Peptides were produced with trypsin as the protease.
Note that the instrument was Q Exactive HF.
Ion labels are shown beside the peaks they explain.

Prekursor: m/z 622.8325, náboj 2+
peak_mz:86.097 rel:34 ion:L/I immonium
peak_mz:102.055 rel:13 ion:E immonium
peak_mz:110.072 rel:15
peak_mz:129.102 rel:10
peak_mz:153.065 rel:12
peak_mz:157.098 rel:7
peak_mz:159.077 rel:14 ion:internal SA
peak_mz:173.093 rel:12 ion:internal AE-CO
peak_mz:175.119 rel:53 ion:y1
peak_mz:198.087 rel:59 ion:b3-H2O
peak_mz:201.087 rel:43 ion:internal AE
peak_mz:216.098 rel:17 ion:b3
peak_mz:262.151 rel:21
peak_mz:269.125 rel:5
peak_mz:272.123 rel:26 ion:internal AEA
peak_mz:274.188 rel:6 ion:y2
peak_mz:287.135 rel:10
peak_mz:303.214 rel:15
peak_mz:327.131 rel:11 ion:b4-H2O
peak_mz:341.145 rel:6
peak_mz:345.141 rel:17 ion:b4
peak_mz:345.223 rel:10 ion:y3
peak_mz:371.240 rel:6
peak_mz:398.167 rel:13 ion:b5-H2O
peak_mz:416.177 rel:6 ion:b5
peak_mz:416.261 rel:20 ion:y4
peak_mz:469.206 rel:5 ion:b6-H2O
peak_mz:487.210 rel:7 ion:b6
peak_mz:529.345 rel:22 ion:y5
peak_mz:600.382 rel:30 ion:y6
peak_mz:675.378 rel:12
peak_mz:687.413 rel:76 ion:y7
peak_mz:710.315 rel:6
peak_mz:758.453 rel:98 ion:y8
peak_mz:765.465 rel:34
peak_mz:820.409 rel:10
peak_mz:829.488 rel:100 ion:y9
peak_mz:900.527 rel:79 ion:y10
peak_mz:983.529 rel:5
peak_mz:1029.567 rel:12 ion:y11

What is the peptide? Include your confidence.
GSAEAAASALAAVR 99%